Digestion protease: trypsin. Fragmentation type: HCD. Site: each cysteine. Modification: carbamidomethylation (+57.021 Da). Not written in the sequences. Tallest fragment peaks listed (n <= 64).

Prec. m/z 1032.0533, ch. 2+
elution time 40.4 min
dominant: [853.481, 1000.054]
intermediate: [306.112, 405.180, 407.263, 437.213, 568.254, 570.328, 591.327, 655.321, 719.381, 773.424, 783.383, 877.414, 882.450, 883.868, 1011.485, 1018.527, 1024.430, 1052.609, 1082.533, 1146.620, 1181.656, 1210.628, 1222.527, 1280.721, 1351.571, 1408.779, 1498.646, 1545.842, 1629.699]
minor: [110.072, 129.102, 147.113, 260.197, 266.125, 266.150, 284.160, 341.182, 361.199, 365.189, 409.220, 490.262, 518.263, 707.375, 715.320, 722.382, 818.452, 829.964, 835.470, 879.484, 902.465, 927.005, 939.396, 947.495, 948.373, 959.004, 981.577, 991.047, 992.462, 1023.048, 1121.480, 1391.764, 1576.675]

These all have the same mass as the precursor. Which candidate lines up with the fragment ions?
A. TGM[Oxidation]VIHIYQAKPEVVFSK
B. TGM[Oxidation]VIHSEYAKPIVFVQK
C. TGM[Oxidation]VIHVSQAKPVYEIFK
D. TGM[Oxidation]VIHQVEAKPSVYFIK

Answer: D
How many b and y ions does each candidate match? 11 for A, 12 for B, 12 for C and 25 for D.

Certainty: almost certain
Peak assignments: 110.072: immonium H; 129.102: y1-H2O; 147.113: y1; 260.197: y2; 266.125: internal-HQ; 266.150: internal-PSV-H2O; 284.160: internal-PSV; 306.112: b3; 341.182: b4-CH4SO; 405.180: b4; 407.263: y3; 518.263: b5; 570.328: y4; 591.327: y10 2+; 655.321: b6; 707.375: internal-PSVYFI; 719.381: b7-CH4SO; 773.424: y13 2+; 783.383: b7; 818.452: b8-CH4SO; 829.964: y14 2+; 835.470: y7-H2O; 853.481: y7; 882.450: b8; 902.465: b16 2+; 947.495: b9-CH4SO; 959.004: b17 2+; 981.577: y8; 1000.054: parent-CH4SO 2+; 1011.485: b9; 1018.527: b10-CH4SO; 1023.048: parent-H2O 2+; 1052.609: y9; 1082.533: b10; 1146.620: b11-CH4SO; 1181.656: y10; 1210.628: b11; 1280.721: y11; 1391.764: y12-NH3; 1408.779: y12; 1545.842: y13